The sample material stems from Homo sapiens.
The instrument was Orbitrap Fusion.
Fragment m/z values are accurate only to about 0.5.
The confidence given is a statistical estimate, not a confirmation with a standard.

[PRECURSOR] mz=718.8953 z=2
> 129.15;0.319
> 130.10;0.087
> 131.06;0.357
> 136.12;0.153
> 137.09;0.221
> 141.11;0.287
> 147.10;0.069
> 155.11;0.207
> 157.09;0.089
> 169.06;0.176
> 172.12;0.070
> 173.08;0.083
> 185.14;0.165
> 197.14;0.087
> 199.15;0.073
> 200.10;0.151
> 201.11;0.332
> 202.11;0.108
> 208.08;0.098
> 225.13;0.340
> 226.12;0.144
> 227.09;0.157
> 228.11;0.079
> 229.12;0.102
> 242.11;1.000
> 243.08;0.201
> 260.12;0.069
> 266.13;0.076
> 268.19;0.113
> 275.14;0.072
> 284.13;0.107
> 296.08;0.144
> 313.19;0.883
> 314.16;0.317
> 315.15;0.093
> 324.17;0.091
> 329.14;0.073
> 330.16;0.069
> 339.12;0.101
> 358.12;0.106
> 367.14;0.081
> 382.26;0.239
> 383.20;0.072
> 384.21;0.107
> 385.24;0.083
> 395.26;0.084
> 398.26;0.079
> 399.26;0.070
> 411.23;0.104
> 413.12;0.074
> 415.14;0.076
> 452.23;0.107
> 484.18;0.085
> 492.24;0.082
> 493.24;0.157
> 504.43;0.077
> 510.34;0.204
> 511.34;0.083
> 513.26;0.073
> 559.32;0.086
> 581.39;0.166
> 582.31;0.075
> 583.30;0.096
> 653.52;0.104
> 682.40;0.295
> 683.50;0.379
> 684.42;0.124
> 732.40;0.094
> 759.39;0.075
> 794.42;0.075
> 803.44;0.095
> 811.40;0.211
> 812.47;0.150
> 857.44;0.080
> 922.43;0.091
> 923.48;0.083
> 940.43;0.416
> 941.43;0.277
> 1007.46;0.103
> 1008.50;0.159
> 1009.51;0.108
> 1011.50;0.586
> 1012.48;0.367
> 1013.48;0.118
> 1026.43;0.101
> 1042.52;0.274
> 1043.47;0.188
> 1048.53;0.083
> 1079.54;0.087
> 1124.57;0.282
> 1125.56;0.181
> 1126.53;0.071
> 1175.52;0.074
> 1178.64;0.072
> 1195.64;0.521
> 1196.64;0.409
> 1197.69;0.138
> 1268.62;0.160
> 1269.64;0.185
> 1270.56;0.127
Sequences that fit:
* IQALAEETAQNLK(+8) | confident, 99%
Mods: a heavy SILAC label on K13
Molecular formula: C55[13C]6H105N15[15N]2O22
Explained intensity: 47%
From protein: Exocyst complex component 8 (EXOC8, Q8IYI6)
Protein positions: 48-60
Precursor neutral mass: 1435.776 Da
Order not fixed by the main ion series: I1-Q2
Explained peaks: 155.11 y1 | 268.19 y2 | 382.26 y3 | 510.34 y4 | 581.39 y5 | 682.40 y6 | 811.40 y7 | 940.43 y8 | 1011.50 y9 | 1124.57 y10 | 1195.64 y11 | 242.11 b2 | 313.19 b3 | 137.09 y1-H2O | 492.24 y4-H2O | 493.24 y4-NH3 | 794.42 y7-NH3 | 922.43 y8-H2O | 1178.64 y11-NH3 | 225.13 b2-NH3 | 296.08 b3-NH3 | 398.26 a4 | 383.20 y3+i | 511.34 y4+i | 582.31 y5+i | 941.43 y8+i | 1012.48 y9+i | 1125.56 y10+i | 1196.64 y11+i